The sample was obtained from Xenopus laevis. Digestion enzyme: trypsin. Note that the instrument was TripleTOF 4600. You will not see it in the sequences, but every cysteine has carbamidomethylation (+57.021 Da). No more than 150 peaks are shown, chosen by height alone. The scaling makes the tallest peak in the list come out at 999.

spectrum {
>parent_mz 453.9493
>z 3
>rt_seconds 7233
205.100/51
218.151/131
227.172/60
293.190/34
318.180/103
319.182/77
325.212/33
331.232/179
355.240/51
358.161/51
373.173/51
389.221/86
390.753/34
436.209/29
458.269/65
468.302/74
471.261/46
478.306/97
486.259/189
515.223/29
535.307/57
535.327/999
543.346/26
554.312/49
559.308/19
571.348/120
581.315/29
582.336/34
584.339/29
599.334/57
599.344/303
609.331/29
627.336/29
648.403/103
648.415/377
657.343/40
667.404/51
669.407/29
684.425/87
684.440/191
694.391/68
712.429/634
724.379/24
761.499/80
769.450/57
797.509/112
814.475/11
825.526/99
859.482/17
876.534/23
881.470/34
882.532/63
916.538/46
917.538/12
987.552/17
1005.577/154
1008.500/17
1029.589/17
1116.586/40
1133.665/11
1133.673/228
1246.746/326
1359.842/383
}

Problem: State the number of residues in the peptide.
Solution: Length: 12 residues.

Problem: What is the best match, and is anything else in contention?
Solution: ILKEDILGFLAK, secure, 99%

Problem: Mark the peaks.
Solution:
205.100 internal GF
218.151 y2
227.172 b2
331.232 y3
358.161 internal EDI
373.173 internal KED
389.221 internal GFLA
478.306 y4
486.259 internal LKED
535.327 y5
571.348 a5
599.344 b5
648.403 y6
712.429 b6
761.499 y7
825.526 b7
876.534 y8
882.532 b8
987.552 y9-H2O
1005.577 y9
1029.589 b9
1133.665 y10
1246.746 y11
1359.842 p